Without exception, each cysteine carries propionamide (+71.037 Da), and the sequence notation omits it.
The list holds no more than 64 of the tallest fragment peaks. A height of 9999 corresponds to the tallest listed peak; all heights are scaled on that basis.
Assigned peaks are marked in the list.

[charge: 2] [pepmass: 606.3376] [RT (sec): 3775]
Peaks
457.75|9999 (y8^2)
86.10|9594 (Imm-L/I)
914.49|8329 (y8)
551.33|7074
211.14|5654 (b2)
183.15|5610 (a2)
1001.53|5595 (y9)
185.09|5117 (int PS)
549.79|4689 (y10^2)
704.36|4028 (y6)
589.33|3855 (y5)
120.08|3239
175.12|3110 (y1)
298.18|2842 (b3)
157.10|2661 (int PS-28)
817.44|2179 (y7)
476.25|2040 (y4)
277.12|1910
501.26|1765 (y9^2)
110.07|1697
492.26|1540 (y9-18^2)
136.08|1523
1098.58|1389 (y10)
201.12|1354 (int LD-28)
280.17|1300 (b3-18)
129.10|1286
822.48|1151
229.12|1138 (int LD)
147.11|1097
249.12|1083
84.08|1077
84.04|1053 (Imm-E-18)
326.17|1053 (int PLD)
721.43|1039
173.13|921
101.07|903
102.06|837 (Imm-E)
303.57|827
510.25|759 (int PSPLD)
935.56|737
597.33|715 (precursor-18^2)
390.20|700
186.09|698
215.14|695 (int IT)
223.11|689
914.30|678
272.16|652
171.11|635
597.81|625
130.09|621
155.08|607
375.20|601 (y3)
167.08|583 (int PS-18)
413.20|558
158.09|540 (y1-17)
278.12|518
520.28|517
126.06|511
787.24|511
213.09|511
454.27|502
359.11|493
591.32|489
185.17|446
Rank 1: LPSPLDITAER
Match probability: 99%
Mods: none
Elemental formula: C53H90N14O18
Precursor mass error: +4.0 ppm
Matched intensity: 71%
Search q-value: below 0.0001
Observed mass: 1210.661 Da
Stretches of unproven order: A9-E10

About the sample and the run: Species of origin: Bos taurus. Sample conditions: strain: German Holstein; material: kidney cortex and medulla; medium: total mixed ration, 15% crude protein. Proteolysis: trypsin. The instrument used was Q Exactive HF.